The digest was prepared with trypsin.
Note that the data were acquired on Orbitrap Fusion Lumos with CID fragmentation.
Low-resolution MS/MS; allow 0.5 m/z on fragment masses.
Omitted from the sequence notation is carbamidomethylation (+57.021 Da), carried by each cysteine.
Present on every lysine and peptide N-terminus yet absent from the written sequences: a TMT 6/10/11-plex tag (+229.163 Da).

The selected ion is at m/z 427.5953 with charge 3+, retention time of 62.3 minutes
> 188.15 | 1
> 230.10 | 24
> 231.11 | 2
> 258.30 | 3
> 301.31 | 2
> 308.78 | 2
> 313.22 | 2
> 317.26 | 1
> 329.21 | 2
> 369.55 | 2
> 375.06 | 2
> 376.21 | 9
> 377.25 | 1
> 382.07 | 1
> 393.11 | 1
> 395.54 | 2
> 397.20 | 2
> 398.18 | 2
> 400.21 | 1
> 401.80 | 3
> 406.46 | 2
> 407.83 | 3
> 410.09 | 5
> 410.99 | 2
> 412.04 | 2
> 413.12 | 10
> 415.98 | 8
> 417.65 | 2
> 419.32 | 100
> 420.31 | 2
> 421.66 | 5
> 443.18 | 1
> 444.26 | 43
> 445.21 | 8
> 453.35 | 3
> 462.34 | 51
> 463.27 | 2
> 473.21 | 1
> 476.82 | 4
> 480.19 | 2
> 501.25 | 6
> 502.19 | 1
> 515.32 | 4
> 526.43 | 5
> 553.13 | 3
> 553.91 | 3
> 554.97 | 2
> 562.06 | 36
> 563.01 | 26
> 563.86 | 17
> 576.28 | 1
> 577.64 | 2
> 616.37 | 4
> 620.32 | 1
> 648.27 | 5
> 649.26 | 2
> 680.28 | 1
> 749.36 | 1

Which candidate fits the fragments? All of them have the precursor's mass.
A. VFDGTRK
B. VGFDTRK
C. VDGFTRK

Chosen: C (VDGFTRK). Totals of matched b and y ions: 8 for A, 9 for B and 11 for C.

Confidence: high, 95%
What each peak is: b1 329.21; y1 376.21; y1 iso1 377.25; y5^2 419.32; b2 444.26; b2 iso1 445.21; b6^2 453.35; y6^2 476.82; b3 501.25; b3 iso1 502.19; y2-NH3 515.32; y3-NH3 616.37; b4 648.27; b4 iso1 649.26